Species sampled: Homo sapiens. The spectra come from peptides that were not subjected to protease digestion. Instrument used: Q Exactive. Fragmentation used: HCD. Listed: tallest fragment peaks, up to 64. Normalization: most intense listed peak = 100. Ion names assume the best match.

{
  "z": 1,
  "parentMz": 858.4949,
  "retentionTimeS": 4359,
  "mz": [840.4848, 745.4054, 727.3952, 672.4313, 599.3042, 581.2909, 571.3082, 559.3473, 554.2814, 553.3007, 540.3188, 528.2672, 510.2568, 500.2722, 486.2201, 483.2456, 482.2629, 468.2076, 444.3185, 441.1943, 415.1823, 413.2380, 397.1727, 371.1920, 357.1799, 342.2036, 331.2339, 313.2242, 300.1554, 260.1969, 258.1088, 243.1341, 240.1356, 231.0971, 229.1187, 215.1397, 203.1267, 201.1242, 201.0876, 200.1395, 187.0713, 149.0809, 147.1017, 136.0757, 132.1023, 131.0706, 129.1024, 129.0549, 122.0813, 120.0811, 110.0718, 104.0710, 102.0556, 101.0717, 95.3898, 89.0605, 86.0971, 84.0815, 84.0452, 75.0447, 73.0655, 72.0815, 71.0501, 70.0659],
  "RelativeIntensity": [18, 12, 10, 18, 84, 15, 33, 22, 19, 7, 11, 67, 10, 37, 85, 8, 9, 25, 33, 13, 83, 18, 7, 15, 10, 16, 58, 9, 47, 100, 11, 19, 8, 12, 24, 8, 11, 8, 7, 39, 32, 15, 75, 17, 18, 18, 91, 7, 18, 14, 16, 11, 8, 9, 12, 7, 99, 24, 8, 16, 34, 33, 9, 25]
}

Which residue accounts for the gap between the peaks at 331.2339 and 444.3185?
For a gap of 113.0846, the match is leucine or isoleucine (L/I), with residue mass 113.0841.

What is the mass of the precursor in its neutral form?
857.488 Da = 1 × (m/z − 1.00728).

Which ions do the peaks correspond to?
y(1) (132.1023); y(2) (260.1969); y(3) (331.2339); y(4) (444.3185); y(5) (559.3473); y(6) (672.4313); b(2) (187.0713); b(3) (300.1554); b(4) (415.1823); b(5) (528.2672); b(6) (599.3042); b(7) (727.3952); y(3)-H2O (313.2242); b(4)-H2O (397.1727); b(5)-H2O (510.2568); b(6)-H2O (581.2909); a(5) (500.2722); a(6) (571.3082); p-H2O (840.4848); internal AK (200.1395); internal ID-CO (201.1242); internal EI-CO (215.1397); internal ID (229.1187); internal EI (243.1341); internal IDL (342.2036); internal IDLA (413.2380); immonium E-H2O (84.0452); immonium K-NH3 (84.0815); immonium L/I (86.0971); immonium E (102.0556)

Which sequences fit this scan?
GEIDLAKL
How sure: 0.99
Next best: n/a

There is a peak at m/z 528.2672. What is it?
Peak m/z 528.2672 -> b(5): the first 5 residues (GEIDL), charge 1+.

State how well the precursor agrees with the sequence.
Calc. m/z 858.4931, error +2.1 ppm.